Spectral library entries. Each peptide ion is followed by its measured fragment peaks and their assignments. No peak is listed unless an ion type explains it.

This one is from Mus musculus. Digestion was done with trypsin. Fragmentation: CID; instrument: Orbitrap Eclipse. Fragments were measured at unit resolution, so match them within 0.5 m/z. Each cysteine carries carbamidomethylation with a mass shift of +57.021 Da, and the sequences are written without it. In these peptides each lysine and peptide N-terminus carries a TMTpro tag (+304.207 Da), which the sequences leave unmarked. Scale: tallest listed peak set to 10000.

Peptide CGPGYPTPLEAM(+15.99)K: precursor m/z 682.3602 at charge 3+
335.4  1083 [y3 2+]
451.3  4290 [y1]
452.2  842 [y1 13C]
505.0  10000 [y6 2+]
598.3  4011 [y2]
604.0  4622 [y8 2+]
615.3  1536 [b9-H2O 2+]
669.4  4014 [y3]
670.5  1351 [y3 13C]
688.8  1121 [b10 2+]
715.6  820 [b11-H2O 2+]
724.5  3083 [b11 2+]
798.3  2437 [y4 or b12 2+]
839.4  8101 [b5]
840.3  3276 [b5 13C]
1008.5  1606 [y6]
1037.5  5557 [b7]
1038.5  2834 [b7 13C]
1206.6  1198 [y8]
1207.7  847 [y8 13C]
P(correct): 99%

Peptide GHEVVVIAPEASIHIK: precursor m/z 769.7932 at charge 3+
314.8  3392 [b3 2+]
351.5  2179 [y3 2+]
364.2  3030 [b4 2+]
413.9  10000 [b5 2+]
451.3  7803 [y1]
564.3  2869 [y2]
600.1  4805 [y8 2+]
635.7  3791 [y9 2+]
701.3  6296 [y3]
702.4  2223 [y3 13C]
727.4  3793 [b4]
872.6  7099 [b14 2+]
901.4  2405 [y5]
929.2  5365 [b15 2+]
1109.7  4121 [b8]
1110.8  2299 [b8 13C]
1198.8  5970 [y8]
1199.8  3599 [y8 13C]
P(correct): 99%